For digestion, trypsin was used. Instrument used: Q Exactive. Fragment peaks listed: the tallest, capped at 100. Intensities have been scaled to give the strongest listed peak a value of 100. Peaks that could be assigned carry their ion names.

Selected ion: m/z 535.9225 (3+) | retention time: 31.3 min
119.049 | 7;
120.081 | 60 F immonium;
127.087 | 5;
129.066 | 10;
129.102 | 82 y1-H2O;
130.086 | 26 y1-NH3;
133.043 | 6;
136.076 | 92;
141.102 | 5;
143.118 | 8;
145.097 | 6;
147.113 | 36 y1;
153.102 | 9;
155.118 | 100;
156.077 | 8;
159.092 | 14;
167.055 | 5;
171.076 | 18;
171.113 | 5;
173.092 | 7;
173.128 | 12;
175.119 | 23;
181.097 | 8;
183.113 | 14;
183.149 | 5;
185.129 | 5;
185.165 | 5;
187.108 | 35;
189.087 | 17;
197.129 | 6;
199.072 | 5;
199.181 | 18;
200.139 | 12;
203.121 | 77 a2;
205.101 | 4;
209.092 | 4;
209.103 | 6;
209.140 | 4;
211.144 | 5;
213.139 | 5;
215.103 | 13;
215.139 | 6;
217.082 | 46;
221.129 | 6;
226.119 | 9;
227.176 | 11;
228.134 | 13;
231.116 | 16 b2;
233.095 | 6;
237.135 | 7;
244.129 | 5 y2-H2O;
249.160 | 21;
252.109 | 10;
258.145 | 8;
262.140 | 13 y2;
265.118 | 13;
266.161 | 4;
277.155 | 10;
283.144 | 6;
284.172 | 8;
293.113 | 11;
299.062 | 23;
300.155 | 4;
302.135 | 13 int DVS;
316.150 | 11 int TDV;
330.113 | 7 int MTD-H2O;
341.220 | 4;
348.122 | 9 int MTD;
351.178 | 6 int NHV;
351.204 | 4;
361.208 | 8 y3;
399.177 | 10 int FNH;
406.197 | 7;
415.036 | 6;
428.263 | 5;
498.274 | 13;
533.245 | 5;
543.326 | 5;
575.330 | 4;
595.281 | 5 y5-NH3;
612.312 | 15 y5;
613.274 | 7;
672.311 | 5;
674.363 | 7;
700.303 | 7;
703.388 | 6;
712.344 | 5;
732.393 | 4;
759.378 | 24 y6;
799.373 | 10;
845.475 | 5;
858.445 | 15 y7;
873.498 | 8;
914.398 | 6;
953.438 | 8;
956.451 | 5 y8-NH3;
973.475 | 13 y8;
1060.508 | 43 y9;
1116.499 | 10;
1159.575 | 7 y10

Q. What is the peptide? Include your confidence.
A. VMTDVSDVFNHVDK [99%]

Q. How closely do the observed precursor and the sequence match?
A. Taking 535.9241 as the calculated m/z, the error equals -3.0 ppm.

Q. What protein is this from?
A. Eukaryotic translation initiation factor 5B (PF3D7_0607000, C6KSR8), residues 723 to 736.

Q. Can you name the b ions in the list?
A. b2.